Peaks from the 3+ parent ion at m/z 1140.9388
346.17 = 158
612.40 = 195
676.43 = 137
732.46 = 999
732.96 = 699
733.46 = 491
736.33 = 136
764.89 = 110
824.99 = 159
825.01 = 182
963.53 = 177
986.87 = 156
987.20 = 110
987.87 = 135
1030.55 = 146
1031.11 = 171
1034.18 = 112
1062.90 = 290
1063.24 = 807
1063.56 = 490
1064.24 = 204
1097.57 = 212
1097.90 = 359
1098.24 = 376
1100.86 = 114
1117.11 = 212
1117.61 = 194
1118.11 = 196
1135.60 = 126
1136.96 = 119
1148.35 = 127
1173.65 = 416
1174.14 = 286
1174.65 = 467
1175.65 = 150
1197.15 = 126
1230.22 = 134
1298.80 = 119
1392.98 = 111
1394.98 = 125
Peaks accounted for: y7+ 736.33, b13++ 732.46, b15++ 824.99, b21++ 1117.11, b22++ 1173.65, b27+++ 963.53, b28+++ 987.20, b30+++ 1063.24, b31+++ 1097.57, y3-H2O+ 346.17
Top candidate: KKIIPTLEEGLQLPSPTATSQLPLESDAVECL (0.60); or something else (0.40)
Observed mass: 3419.795 Da

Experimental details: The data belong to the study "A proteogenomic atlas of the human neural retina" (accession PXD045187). organism=Homo sapiens. Sample conditions: material: neural retina; clinical group: healthy (no visual impairment). The proteins had been digested by chymotrypsin. Instrument of acquisition: timsTOF Pro 2. Fragments were measured at unit resolution, so match them within 0.5 m/z.